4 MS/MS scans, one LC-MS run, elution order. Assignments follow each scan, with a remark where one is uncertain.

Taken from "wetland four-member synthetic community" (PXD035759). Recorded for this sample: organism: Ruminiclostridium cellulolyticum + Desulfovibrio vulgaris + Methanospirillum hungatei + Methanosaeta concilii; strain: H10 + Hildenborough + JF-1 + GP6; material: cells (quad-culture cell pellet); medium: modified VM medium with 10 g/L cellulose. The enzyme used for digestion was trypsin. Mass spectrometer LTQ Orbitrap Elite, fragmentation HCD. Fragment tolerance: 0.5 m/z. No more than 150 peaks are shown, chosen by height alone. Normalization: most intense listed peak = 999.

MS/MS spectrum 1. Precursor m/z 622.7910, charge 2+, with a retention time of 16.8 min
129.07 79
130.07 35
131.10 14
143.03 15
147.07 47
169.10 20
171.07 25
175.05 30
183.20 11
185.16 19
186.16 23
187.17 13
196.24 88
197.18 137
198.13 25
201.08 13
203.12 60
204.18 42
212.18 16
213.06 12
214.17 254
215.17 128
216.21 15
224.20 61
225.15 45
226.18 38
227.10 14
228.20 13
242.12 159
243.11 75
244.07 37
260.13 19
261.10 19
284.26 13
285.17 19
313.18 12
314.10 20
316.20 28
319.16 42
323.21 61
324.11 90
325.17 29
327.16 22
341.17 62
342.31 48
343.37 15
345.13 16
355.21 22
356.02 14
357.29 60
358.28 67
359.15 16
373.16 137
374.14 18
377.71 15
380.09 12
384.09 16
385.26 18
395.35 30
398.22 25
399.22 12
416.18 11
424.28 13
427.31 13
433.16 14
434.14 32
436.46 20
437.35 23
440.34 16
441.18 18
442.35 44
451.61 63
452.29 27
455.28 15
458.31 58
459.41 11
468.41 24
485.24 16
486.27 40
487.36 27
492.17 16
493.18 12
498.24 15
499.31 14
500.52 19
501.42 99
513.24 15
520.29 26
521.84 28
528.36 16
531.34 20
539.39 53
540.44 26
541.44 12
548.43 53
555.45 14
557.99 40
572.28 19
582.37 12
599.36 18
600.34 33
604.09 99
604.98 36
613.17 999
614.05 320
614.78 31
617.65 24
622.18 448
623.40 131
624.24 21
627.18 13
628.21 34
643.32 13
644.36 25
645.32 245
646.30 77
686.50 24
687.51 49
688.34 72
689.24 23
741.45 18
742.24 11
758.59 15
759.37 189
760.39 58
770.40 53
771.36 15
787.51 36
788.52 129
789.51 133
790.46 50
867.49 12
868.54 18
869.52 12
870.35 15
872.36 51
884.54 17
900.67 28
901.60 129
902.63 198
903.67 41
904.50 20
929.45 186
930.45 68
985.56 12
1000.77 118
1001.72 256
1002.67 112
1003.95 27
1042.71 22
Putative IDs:
1) SDIGINPNN[+0.9840]DGK, 95%
2) SDIGINPN[+0.9840]NDGK, 5%
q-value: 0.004
From protein: Ribosome-recycling factor (frr, B8I6D5)
Position in protein: 85-96
Fragment annotation under the best match: y1 147.07, y3 319.16, y4 434.14, y6 645.32, y7 759.37, y8 872.36, y9 929.45, b2 203.12, b3 316.20, b4 373.16, b5 486.27, b6 600.34, b4-H2O 355.21, b5-H2O 468.41, a2 175.05, a5 458.31, b4 13C 374.14, y6 13C 646.30, y7 13C 760.39, y9 13C 930.45

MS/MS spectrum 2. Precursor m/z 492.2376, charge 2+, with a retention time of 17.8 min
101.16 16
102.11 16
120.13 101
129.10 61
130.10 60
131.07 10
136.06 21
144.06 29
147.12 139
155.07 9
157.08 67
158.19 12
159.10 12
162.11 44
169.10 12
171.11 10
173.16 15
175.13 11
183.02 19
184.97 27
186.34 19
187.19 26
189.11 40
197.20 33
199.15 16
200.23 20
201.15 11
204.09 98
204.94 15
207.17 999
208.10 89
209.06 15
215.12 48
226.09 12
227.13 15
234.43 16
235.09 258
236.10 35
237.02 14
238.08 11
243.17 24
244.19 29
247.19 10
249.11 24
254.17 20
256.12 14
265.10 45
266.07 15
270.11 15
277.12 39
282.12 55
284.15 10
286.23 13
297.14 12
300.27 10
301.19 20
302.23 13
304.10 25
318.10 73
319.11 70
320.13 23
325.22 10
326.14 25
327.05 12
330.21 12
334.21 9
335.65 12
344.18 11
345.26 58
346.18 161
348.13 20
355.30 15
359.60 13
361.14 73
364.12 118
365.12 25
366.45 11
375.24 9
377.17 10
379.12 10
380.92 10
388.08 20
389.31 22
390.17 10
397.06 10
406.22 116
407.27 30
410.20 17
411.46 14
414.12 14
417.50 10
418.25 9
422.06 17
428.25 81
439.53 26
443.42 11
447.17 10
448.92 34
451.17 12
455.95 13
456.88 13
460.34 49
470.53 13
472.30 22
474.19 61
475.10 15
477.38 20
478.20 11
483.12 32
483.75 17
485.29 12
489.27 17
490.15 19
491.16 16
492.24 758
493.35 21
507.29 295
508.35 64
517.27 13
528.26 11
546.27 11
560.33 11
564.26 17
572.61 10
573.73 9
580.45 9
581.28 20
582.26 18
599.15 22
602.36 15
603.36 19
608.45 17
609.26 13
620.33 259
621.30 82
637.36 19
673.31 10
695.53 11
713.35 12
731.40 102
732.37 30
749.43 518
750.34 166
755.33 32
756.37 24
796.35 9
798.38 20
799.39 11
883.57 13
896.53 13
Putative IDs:
1) SFEITSDGK, 99%
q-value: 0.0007
From protein: Glucanase (Ccel_0732, B8I7V4)
Position in protein: 60-68
Fragment annotation: y1 147.12, y2 204.09, y4 406.22, y5 507.29, y5^2 254.17, y6 620.33, y7 749.43, b2 235.09, b3 364.12, b4 477.38, y1-H2O 129.10, y2-NH3 187.19, y3-H2O 301.19, y7-H2O 731.40, b3-H2O 346.18, a2 207.17, imm(F) 120.13, b3 13C 365.12, y4 13C 407.27, y5 13C 508.35, y6 13C 621.30, y7 13C 750.34

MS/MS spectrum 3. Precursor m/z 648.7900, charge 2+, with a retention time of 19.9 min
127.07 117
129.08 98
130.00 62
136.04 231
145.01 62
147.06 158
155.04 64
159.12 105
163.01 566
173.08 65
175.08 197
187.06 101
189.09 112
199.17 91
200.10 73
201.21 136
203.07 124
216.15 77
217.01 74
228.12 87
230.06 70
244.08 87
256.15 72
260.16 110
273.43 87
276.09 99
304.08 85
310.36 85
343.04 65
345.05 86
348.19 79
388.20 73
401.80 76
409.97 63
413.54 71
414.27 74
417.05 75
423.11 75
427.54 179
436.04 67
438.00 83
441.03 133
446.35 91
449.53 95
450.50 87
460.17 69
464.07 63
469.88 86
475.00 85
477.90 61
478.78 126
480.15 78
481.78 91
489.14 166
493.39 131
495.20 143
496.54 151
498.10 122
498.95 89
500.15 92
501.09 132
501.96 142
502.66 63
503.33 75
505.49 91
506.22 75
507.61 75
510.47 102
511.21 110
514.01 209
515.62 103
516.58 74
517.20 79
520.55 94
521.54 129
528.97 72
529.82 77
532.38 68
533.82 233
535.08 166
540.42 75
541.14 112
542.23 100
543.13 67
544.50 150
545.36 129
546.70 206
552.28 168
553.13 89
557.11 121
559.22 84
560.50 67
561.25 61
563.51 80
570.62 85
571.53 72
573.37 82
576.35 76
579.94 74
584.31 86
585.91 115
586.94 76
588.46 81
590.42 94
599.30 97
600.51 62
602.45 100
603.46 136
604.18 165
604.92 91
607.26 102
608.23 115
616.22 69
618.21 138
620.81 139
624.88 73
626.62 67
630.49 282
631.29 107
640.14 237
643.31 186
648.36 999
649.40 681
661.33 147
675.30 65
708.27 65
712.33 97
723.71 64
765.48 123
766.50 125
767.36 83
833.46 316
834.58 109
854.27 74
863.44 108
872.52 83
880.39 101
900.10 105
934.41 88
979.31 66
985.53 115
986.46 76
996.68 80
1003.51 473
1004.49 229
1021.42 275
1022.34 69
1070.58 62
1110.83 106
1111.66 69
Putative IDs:
1) AMTGGATASDASISG, 99%
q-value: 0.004
From protein: cellulase (Ccel_2442, B8I606)
Position in protein: 140-154
Fragment annotation: y2 163.01, b2 203.07, b3 304.08, b6 489.14, b8 661.33, b10 863.44, b11 934.41, b12 1021.42, b4-H2O 343.04, b8-H2O 643.31, a2 175.08, y3 or a3 276.09, precursor-H2O^2 640.14, b12 13C 1022.34

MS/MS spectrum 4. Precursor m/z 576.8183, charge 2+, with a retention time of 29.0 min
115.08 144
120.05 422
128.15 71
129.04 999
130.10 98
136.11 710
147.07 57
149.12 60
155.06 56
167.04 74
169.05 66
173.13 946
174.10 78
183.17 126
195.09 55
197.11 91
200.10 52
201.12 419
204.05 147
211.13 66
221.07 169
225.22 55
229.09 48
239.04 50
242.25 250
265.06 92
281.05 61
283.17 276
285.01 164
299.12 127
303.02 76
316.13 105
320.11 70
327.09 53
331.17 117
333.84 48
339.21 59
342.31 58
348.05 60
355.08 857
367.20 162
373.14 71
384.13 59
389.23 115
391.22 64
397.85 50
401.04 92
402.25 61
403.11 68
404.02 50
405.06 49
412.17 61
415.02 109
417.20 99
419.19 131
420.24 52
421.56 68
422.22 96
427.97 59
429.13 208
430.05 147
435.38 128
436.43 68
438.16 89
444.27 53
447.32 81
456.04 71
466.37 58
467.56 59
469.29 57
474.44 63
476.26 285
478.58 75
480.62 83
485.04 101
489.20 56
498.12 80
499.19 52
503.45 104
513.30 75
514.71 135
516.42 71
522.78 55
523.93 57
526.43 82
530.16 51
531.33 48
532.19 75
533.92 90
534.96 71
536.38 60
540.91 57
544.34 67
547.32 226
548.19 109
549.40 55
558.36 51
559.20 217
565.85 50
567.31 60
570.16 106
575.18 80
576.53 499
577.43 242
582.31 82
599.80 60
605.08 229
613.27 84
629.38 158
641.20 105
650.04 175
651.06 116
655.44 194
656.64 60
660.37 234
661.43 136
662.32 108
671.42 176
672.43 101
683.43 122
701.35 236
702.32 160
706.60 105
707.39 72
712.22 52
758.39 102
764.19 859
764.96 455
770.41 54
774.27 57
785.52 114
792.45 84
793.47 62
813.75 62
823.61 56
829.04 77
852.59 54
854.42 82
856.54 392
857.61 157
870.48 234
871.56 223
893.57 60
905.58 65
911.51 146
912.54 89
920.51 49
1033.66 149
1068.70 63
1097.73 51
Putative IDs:
1) LKPLPTGYYT, 65%
2) anything else, 35%
Fragment annotation: y1 120.05, y2 283.17, y6 701.35, y8 911.51, b2 242.25, b3 339.21, b5 549.40, b8 870.48, b9 1033.66, b2-NH3 225.22, b4-NH3 435.38, b8-H2O 852.59, imm(Y) 136.11, y8 13C 912.54